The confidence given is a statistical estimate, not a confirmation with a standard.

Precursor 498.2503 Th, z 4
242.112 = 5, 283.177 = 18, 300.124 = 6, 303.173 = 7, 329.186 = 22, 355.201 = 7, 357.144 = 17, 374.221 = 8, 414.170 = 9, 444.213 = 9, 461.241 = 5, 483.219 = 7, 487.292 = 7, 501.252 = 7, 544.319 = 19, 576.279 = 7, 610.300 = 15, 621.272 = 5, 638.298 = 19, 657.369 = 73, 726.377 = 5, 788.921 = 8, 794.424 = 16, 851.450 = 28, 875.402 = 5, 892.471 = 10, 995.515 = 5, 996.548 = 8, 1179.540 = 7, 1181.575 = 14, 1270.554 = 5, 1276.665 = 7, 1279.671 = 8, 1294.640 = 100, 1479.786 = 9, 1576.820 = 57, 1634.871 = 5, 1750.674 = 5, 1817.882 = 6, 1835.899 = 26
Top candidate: GPSGDP[Oxidation]GKP[Oxidation]GEKGHP[Oxidation]GLAGAR, 55%; else something unlisted, 45%
Observed mass: 1988.972 Da
Fragment matches: b(3) 242.112, y(3) 303.173, y(7)^2 329.186, y(4) 374.221, b(5) 414.170, y(5) 487.292, y(6) 544.319, y(7) 657.369, y(16)^2 788.921, y(8) 794.424, y(9) 851.450, b(13)-NH3 1179.540, y(16) 1576.820, y(19)-H2O 1817.882, y(19) 1835.899

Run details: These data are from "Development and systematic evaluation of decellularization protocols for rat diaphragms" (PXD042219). The material is from Rattus norvegicus. Proteins were digested with trypsin. Measured on impact II.